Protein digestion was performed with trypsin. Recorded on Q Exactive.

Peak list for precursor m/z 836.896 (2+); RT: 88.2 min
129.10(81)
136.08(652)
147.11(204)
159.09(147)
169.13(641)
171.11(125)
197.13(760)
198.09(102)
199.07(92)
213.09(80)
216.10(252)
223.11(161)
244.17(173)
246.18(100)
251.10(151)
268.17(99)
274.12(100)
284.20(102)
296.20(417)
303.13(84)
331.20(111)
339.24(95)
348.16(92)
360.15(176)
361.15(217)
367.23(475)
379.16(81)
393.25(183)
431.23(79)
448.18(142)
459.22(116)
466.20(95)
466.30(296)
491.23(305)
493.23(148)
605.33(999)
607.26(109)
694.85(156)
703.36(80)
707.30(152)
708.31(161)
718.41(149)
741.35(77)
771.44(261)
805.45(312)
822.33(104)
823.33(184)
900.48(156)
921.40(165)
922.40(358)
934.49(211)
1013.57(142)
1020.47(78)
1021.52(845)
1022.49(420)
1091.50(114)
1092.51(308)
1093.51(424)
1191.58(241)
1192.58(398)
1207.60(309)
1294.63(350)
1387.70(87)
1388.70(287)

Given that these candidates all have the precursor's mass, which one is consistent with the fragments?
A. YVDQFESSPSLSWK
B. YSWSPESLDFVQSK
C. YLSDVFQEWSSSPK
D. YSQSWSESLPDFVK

YSQSWSESLPDFVK (D).

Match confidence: secure
Ions assigned: y1-H2O 129.10 | imm Y 136.08 | y1 147.11 | imm W 159.09 | a2 223.11 | y2 246.18 | b2 251.10 | int SQS 303.13 | int PDF 360.15 | b3-H2O 361.15 | b3 379.16 | y3 393.25 | b4-H2O 448.18 | int PDFV 459.22 | b4 466.20 | y5 605.33 | y6 718.41 | y7 805.45 | y8 934.49 | y9 1021.52 | y10 1207.60 | y11 1294.63